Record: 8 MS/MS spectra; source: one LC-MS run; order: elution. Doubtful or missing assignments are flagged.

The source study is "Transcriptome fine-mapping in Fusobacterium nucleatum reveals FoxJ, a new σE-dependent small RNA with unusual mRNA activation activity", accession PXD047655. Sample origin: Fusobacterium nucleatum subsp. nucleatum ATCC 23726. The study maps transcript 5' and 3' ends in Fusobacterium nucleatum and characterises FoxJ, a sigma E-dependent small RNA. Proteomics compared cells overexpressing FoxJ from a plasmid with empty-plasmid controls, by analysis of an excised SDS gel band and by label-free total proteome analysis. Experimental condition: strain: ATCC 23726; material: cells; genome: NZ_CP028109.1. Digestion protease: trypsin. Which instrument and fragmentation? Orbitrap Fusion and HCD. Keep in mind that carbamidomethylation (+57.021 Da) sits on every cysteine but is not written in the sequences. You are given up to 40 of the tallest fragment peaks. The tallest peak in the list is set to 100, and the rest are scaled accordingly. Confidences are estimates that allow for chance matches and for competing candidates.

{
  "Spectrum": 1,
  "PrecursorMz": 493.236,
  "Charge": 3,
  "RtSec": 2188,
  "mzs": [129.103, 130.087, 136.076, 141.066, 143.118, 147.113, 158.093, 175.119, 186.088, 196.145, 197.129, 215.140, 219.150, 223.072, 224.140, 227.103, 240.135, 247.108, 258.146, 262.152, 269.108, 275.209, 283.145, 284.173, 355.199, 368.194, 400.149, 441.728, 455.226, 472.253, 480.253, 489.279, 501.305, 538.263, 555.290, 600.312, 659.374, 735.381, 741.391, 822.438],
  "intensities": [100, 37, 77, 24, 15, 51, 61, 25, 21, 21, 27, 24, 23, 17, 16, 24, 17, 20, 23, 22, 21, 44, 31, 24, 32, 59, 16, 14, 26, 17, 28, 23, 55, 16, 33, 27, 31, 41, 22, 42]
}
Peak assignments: 147.11 y1 +K; 275.21 y2 +K; 501.31 y4 +PE; 659.37 y6 +SA; 822.44 y7 +Y; 480.25 y8^2 +H; 455.23 y12^3; 186.09 b2 +NA; 129.10 y1-H2O; 130.09 y1-NH3; 158.09 a2; 355.20 int(PEK); 400.15 int(MMH); 136.08 imm(Y)
First choice: NAAMMHYSAPEKK (99%)

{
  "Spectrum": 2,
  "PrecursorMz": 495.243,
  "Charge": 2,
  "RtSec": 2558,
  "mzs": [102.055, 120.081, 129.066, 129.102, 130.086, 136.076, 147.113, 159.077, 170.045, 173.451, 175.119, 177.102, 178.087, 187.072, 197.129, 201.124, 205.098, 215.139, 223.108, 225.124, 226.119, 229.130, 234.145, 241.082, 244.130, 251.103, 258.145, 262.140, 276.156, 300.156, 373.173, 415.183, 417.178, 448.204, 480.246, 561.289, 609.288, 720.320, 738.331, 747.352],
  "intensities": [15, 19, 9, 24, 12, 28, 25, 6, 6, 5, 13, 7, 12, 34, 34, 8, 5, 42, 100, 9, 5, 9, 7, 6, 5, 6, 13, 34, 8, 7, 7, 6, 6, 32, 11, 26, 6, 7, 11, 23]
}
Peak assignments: 147.11 y1 +K; 262.14 y2 +D; 448.20 y4 +GE; 561.29 y5 +L; 747.35 y7 +GE; 300.16 b3 +EIG; 129.10 y1-H2O; 130.09 y1-NH3; 244.13 y2-H2O; 373.17 y3-H2O; 225.12 b2-H2O; 102.06 a1; 215.14 a2; 415.18 int(LGED)
First choice: EIGELGEDK (99%)

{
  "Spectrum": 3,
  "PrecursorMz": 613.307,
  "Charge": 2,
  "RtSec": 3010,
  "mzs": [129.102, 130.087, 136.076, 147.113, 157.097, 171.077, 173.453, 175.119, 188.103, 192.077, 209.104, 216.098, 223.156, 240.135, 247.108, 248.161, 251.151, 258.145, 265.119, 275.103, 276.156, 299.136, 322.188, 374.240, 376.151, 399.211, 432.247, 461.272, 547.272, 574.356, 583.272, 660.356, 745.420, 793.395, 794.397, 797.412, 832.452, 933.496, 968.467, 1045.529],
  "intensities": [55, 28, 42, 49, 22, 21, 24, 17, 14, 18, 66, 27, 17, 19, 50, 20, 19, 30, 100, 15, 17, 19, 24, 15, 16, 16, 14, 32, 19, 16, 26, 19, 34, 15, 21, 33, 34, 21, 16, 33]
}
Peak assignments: 147.11 y1 +K; 374.24 y3 +NI; 461.27 y4 +S; 574.36 y5 +L; 745.42 y7 +GN; 832.45 y8 +S; 933.50 y9 +T; 129.10 y1-H2O; 130.09 y1-NH3; 275.10 b2-H2O; 376.15 b3-H2O; 265.12 a2; 136.08 imm(Y)
First choice: EYTSGNLSNIK (99%)

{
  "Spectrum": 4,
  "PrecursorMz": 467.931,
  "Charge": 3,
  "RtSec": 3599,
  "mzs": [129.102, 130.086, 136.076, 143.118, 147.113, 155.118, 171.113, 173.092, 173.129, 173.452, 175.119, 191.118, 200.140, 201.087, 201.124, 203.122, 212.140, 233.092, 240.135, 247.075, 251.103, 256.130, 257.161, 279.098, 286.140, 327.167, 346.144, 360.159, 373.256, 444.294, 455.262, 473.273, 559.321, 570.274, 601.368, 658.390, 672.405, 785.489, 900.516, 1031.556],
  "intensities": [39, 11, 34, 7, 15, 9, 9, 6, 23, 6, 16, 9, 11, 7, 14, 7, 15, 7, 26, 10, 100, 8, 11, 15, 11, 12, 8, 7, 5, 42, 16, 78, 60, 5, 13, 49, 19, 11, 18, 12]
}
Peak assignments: 147.11 y1 +K; 473.27 y5; 601.37 y6 +K; 672.41 y7 +A; 785.49 y8 +I; 900.52 y9 +D; 1031.56 y10 +M; 171.11 b2 +LG; 129.10 y1-H2O; 130.09 y1-NH3; 200.14 y2-H2O; 201.12 y2-NH3; 455.26 y5-H2O; 143.12 a2; 256.13 int(PGT); 327.17 int(PGTA); 346.14 int(VMD); 360.16 int(MDI)
First choice: LGTVMDIAKPGTAK (99%)
Likely co-fragmented peptide: DYVDAVVR (2+, m/z 468.74): 175.12 y1; 279.10 b2; 373.26 y3; 444.29 y4; 559.32 y5; 658.39 y6

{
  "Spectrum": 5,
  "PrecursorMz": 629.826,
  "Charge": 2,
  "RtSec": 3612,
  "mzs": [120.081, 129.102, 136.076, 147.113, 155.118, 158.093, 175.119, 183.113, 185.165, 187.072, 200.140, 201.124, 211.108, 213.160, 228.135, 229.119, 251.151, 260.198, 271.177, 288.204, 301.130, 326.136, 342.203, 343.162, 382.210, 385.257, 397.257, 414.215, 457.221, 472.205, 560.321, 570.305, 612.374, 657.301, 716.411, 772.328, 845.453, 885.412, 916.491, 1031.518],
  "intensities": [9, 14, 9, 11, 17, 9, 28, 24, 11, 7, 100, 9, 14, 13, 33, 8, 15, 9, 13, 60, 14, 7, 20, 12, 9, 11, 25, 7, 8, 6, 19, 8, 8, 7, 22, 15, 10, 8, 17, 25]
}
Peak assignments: 147.11 y1 +K; 260.20 y2 +L; 397.26 y3 +H; 560.32 y4 +Y; 716.41 y6 +GV; 845.45 y7 +E; 916.49 y8 +A; 1031.52 y9 +D; 228.14 b2 +NL; 343.16 b3 +D; 129.10 y1-H2O; 211.11 b2-NH3; 326.14 b3-NH3; 200.14 a2; 187.07 int(DA); 201.12 int(LD-CO); 229.12 int(LD); 251.15 int(HL); 301.13 int(YH); 414.22 int(YHL); 457.22 int(GVYH); 136.08 imm(Y)
First choice: NLDAEGVYHLK (99%)

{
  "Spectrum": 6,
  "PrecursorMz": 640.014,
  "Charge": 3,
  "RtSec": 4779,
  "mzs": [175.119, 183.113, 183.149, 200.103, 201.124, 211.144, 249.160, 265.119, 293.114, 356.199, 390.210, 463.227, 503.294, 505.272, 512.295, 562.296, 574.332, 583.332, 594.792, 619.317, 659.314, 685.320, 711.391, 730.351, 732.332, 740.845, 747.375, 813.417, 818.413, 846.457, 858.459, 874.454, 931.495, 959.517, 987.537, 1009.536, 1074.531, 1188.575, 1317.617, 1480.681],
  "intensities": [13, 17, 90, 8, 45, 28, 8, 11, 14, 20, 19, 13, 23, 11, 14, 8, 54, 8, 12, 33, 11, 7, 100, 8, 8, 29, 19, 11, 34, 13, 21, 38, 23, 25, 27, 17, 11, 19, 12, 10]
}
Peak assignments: 175.12 y1 +R; 463.23 y4 +SSN; 562.30 y5 +V; 619.32 y6 +G; 747.38 y7 +Q; 818.41 y8 +A; 931.50 y9 +I; 512.30 b5; 583.33 b6 +A; 711.39 b7 +Q; 356.20 b7^2; 874.45 b8 +Y; 987.54 b9 +L; 730.35 y7-NH3; 846.46 a8; 959.52 precursor^2; 200.10 int(AQ)
First choice: RANAVAQYLIAQGVSSNR (99%)
Likely co-fragmented peptide: EVPIYENDTFHALSQR (3+, m/z 640.31): 390.21 y3; 503.29 y4; 574.33 y5; 858.46 y7; 1074.53 y9; 1188.58 y10; 1317.62 y11; 1480.68 y12

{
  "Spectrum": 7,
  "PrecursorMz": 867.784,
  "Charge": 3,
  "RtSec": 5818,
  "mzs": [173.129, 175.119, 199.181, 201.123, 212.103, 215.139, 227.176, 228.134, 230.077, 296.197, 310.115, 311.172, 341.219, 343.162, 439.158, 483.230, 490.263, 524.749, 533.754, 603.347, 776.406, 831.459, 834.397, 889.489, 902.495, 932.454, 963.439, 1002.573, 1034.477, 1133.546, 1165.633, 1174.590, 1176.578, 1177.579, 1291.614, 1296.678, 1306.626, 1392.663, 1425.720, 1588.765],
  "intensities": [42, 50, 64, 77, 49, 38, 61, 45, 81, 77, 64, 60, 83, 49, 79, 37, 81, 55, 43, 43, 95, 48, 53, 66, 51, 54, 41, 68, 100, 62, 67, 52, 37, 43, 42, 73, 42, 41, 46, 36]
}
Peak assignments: 175.12 y1 +R; 932.45 y8; 1174.59 y10 +NK; 1588.77 y14; 227.18 b2 +IL; 341.22 b3 +N; 199.18 a2
First choice: ILNVPDVYVGIEDNKPEAIESMR (75%); or ILNVPNVYVGIEDNKPEAIESMR as its M+1 isotope (15%)
Likely co-fragmented peptide: LSILEEDTDIIGQSAK (2+, m/z 866.45): 201.12 b2; 490.26 y5; 603.35 y6; 831.46 y8; 1176.58 y11

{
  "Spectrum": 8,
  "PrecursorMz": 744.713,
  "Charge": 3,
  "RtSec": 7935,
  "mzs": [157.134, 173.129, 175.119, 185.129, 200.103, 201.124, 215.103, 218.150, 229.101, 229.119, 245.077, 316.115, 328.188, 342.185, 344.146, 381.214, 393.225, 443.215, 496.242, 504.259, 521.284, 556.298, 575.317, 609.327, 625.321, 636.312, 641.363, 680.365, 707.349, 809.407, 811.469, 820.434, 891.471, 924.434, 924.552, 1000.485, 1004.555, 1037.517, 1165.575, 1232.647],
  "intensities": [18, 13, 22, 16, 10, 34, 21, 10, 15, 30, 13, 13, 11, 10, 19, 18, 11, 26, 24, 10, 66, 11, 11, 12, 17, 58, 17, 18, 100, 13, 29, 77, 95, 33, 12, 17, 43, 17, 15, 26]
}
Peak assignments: 175.12 y1 +R; 393.23 y3 +FA; 521.28 y4 +Q; 636.31 y5 +D; 707.35 y6 +A; 820.43 y7 +L; 891.47 y8 +A; 1004.56 y9 +L; 1232.65 y11 +PM; 215.10 b2 +VD; 328.19 b3 +I; 443.22 b4 +D; 556.30 b5 +L; 1000.49 b9; 504.26 y4-NH3; 625.32 b6-H2O; 157.13 int(LA-CO); 173.13 int(LS-CO); 185.13 int(LA); 201.12 int(LS); 229.10 int(PM); 229.12 int(DI); 245.08 int(ED); 342.19 int(PML); 344.15 int(DID)
First choice: VDIDLSIEDPMLALADQFAR (99%)
Likely co-fragmented peptide: IGIASQALGIAAGALDEAINYAK (3+, m/z 744.08): 218.15 y2; 381.21 y3; 641.36 b7; 811.47 b9; 924.55 b10